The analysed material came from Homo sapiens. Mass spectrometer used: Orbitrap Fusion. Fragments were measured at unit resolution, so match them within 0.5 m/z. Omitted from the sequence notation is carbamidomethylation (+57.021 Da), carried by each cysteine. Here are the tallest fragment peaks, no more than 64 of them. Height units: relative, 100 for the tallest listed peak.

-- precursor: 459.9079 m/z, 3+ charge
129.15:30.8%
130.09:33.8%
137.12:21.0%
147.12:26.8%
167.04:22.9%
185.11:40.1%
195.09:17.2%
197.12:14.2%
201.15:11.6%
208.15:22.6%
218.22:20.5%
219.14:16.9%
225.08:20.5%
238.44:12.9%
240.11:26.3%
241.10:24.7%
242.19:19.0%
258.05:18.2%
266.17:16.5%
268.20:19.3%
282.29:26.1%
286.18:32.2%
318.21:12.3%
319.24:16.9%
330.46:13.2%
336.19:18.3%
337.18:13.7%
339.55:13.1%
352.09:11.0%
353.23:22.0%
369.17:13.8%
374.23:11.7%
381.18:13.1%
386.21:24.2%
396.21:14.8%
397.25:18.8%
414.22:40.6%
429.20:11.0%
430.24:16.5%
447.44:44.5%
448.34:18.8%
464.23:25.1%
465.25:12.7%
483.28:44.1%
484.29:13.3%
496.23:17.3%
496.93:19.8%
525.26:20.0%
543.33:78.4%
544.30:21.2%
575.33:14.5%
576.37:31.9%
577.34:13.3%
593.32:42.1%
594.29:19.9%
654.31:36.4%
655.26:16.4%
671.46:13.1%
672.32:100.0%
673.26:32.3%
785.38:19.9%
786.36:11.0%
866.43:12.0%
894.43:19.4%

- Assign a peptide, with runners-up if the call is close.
  * K(+8)AQQELEEQTR(+10) | 99%

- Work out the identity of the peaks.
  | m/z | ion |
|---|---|
| 185.11 | y1 |
| 208.15 | b2 |
| 268.20 | y2-H2O |
| 286.18 | y2 |
| 318.21 | b3-H2O |
| 336.19 | b3 |
| 396.21 | y3-H2O |
| 397.25 | y3-NH3 |
| 414.22 | y3 |
| 464.23 | b4 |
| 525.26 | y4-H2O |
| 543.33 | y4 |
| 544.30 | y4 M+1 |
| 575.33 | b5-H2O |
| 593.32 | b5 |
| 594.29 | b5 M+1 |
| 672.32 | y5 |
| 673.26 | y5 M+1 |
| 785.38 | y6 |
| 786.36 | y6 M+1 |

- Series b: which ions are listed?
  b2, b3, b4 and b5.

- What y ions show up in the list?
  y1, y2, y3, y4, y5 and y6.